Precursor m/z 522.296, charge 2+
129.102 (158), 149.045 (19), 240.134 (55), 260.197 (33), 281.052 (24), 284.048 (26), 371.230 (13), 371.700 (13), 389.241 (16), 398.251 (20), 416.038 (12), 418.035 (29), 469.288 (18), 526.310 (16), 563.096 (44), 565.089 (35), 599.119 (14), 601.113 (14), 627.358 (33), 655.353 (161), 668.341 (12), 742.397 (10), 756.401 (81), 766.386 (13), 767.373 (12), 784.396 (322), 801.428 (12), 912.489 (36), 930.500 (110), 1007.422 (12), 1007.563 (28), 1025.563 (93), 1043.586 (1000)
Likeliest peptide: RIQAGEEKL, almost certain
Mods: none | Molecular formula: C44H78N14O15 | Theoretical neutral mass: 1042.5771 Da | Matched intensity: 71% | Taxon: Homo sapiens | Residues whose order the peaks leave open: R1-Q3
Peaks accounted for: y2 at 260.197; y3 at 389.241; b3 at 398.251; b4 at 469.288; b5 at 526.310; b6 at 655.353; b7 at 784.396; b8 at 912.489; y3-H2O at 371.230; b7-H2O at 766.386; b7-NH3 at 767.373; a6 at 627.358; a7 at 756.401; precursor at 1043.586

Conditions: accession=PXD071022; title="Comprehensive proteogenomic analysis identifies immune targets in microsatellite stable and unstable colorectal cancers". The biological material was derived from Homo sapiens. The peptides were analyzed without enzymatic digestion. Instrument used: Orbitrap Ascend.